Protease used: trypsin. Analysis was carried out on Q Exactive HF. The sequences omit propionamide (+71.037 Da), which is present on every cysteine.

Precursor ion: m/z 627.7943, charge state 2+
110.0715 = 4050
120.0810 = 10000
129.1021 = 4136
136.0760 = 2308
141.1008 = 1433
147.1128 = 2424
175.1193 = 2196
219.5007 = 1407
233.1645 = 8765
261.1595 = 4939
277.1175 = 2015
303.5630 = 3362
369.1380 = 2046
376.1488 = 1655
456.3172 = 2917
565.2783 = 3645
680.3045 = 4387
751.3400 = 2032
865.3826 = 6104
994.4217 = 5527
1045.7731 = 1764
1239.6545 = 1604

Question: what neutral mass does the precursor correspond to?
Taking the proton mass 1.00728 off the m/z and then multiplying by 2 gives 1253.574 Da.

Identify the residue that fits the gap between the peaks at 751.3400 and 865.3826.
Measured gap 114.0426 versus residue mass 114.0429: a match to asparagine (N).

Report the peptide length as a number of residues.
Peptide length = 11 residues.

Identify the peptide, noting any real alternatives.
IFENADSTAMR
Certainty: near certain, 99%
Alternative assignments: none in contention

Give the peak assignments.
  120.0810 immonium F
  175.1193 y1
  233.1645 a2
  261.1595 b2
  277.1175 internal FE
  565.2783 y5
  680.3045 y6
  751.3400 y7
  865.3826 y8
  994.4217 y9

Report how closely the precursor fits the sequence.
The calculated m/z comes out at 627.7928, for an error of +2.4 ppm.

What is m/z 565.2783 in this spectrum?
The m/z 565.2783 peak is y5, meaning the last 5 residues (STAMR), charge 1+.

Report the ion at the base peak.
m/z 120.0810 corresponds to immonium F, i.e. the immonium ion of phenylalanine.